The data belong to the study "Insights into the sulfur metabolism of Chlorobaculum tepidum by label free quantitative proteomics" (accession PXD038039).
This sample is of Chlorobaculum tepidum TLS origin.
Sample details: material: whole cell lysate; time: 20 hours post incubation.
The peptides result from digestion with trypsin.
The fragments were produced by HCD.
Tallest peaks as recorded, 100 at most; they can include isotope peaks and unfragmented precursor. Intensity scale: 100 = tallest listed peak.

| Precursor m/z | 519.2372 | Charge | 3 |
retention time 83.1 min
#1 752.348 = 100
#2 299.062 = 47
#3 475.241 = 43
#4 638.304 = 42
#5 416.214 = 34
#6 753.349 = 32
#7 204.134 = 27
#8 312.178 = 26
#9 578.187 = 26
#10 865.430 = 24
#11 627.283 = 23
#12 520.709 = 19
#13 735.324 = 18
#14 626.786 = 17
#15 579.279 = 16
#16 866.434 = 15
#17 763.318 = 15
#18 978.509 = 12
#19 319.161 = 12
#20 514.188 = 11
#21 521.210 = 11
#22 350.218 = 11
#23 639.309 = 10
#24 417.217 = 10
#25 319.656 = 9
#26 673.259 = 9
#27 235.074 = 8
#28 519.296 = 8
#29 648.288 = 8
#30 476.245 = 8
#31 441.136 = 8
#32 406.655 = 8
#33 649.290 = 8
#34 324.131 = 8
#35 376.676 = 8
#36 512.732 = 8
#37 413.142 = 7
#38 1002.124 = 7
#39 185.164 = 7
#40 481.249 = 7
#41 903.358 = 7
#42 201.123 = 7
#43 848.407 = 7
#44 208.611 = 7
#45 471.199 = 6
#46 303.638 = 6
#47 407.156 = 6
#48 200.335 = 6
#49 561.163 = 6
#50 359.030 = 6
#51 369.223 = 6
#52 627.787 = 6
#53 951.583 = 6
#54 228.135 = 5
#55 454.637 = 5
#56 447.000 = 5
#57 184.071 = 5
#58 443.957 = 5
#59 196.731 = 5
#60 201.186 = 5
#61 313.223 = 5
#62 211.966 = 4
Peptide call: M(ox)SNNDLLNYYHR - confident
Modifications: oxidation on M1
Calculated mass: 1554.6885 Da
Matched intensity: 50%
Precursor neutral mass: 1554.690 Da
Residues whose order the peaks leave open: M1-S2, N3-D5, H11-R12
What each peak is:
  228.135 internal LN
  235.074 b2+
  312.178 y2+
  319.656 y4++
  376.676 y5++
  475.241 y3+
  476.245 y3+ 13C
  481.249 y7-NH3++
  514.188 b5-CH4SO+
  561.163 b5-NH3+
  578.187 b5+
  638.304 y4+
  639.309 y4+ 13C
  673.259 b6-H2O+
  735.324 y5-NH3+
  752.348 y5+
  753.349 y5+ 13C
  848.407 y6-NH3+
  865.430 y6+
  866.434 y6+ 13C
  978.509 y7+
Probably co-isolated: LVHSSESHM(ox)IDLQYPDGK, 4+, precursor 518.75. Ions: y2+ 204.134, y3+ 319.161, b3+ 350.218, y4+ 416.214, y5+ 579.279